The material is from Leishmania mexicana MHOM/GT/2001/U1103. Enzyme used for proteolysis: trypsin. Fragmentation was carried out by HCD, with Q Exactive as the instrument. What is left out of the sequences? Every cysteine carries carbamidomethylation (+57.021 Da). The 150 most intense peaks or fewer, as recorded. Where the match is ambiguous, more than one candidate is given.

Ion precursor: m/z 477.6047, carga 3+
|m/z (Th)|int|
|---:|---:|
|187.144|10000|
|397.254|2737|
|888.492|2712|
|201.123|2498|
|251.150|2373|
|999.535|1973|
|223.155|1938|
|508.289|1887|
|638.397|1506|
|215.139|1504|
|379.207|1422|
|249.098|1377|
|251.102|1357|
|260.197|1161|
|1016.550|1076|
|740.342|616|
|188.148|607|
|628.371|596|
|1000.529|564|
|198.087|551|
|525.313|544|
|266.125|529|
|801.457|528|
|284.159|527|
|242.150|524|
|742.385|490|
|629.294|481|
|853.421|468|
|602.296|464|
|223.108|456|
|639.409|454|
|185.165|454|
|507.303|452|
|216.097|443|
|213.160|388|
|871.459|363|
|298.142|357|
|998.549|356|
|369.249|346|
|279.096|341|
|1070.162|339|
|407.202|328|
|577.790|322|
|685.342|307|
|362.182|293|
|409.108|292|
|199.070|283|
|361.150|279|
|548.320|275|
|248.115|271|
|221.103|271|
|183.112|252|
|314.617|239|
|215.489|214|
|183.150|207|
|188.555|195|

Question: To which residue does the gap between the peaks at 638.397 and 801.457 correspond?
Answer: gap=163.060; residue=tyrosine (Y); residue mass=163.063

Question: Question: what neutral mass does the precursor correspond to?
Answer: Take the m/z, subtract 1.00728, multiply what remains by 3, and you get 1429.792 Da.

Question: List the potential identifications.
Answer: TVTIQSYLQHLK
Certainty: 0.99

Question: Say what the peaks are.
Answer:
| m/z | ion |
|---|---|
| 183.112 | b2-H2O |
| 201.123 | b2 |
| 260.197 | y2 |
| 284.159 | b3-H2O |
| 379.207 | int. LQH |
| 397.254 | y3 |
| 507.303 | y4-H2O |
| 508.289 | y4-NH3 |
| 525.313 | y4 |
| 577.790 | b10-NH3^2 |
| 638.397 | y5 |
| 801.457 | y6 |
| 871.459 | y7-NH3 |
| 888.492 | y7 |
| 998.549 | y8-H2O |
| 1016.550 | y8 |

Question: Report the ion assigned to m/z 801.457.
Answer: For m/z 801.457, the assignment is y6: the last 6 residues (YLQHLK), charge 1+.

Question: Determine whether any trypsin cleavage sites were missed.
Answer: Missed cleavages: none.

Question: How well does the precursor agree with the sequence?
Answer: Calculation gives m/z 477.6049, hence an error of -0.4 ppm.